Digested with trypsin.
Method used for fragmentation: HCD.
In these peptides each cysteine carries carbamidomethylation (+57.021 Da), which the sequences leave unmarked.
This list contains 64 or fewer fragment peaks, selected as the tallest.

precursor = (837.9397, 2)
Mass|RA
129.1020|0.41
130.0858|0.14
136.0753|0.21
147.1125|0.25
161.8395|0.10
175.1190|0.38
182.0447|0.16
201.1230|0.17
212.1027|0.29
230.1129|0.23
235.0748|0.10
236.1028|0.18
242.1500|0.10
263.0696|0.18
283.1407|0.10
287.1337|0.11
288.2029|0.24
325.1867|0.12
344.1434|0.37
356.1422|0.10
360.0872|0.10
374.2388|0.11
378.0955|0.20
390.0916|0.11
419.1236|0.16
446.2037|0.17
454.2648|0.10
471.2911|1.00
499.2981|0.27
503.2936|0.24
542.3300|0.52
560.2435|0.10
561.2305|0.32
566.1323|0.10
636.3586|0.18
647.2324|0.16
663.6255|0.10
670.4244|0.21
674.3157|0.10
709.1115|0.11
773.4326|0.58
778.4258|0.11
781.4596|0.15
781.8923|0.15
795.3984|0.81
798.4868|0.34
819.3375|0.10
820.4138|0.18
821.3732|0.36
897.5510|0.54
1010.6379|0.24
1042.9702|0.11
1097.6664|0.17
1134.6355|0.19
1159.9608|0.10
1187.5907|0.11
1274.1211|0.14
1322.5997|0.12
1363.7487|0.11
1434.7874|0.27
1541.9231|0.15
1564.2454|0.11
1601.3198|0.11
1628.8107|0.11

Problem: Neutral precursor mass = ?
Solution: 1673.865 Da; that is (m/z − 1.00728) times 2.

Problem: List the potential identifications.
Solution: LDDM(+15.99)SSIVQKAPNLK - 0.99

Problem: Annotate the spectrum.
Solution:
ion	m/z
y1-H2O	129.1020
y1-NH3	130.0858
y1	147.1125
a2	201.1230
int APN	283.1407
int PNL	325.1867
b3	344.1434
y3	374.2388
int DDM(+15.99)	378.0955
y4-NH3	454.2648
y4	471.2911
y5	542.3300
b6-H2O	647.2324
y6	670.4244
y7-NH3	781.4596
y7	798.4868
y8	897.5510
y9	1010.6379
y10	1097.6664
Probable second peptide in the scan: LQGSGVTVNALHPGVAR (2+), giving y1 175.1190, b2 242.1500, y5 499.2981, y6 636.3586, y11 1134.6355, y15 1434.7874